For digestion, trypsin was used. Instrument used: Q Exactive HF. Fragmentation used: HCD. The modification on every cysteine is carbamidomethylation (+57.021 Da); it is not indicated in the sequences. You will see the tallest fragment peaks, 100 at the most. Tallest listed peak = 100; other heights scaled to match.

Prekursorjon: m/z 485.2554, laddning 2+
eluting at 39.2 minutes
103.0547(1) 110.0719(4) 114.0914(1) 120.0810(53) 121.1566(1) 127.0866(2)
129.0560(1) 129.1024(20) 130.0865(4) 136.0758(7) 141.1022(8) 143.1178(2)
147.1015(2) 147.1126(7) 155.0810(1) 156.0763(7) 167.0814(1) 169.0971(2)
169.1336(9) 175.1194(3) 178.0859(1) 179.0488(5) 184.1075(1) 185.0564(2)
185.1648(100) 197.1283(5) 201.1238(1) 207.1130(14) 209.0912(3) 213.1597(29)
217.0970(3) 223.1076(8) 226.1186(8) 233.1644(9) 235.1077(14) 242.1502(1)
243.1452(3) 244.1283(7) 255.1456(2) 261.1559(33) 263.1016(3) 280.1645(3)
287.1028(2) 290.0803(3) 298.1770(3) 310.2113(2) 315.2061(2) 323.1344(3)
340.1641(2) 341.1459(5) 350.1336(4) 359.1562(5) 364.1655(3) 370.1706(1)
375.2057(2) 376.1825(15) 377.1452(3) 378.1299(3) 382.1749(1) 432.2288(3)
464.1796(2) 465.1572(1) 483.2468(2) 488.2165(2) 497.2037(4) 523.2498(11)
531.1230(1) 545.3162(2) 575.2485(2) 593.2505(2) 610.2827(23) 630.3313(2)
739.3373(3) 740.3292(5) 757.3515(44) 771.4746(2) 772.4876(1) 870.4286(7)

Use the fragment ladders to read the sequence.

Neutral mass 968.496 Da (precursor m/z 485.2554, 2+).

From the C-terminus, the y series, with water plus one proton (19.018) as its origin:
y1 147.1126: +128.0948 = K
y2 261.1559: +114.0433 = N
y3 376.1825: +115.0266 = D
y4 523.2498: +147.0673 = F
y5 610.2827: +87.0329 = S
y6 757.3515: +147.0688 = F
y7 870.4286: +113.0771 = L/I
Difference between MH+ and the last y ion: 99.07 = V

The matching sequence is VLFSFDNK, which has a calculated mass of 968.497 Da. These steps cannot tell L from I.

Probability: 99%
Peaks accounted for: y1 147.1126; y2 261.1559; y3 376.1825; y4 523.2498; y5 610.2827; y6 757.3515; y7 870.4286; b2 213.1597; y1-H2O 129.1024; y1-NH3 130.0865; y2-H2O 243.1452; y2-NH3 244.1283; y3-NH3 359.1562; y5-NH3 593.2505; y6-H2O 739.3373; y6-NH3 740.3292; y6-H2O++ 370.1706; a2 185.1648; int(FS-CO) 207.1130; int(FS-H2O) 217.0970; int(FS) 235.1077; int(FD) 263.1016; int(SFD) 350.1336; int(FSF-H2O) 364.1655; int(FDN) 377.1452; int(FSF) 382.1749; int(SFDN) 464.1796; int(FSFD) 497.2037; immonium F 120.0810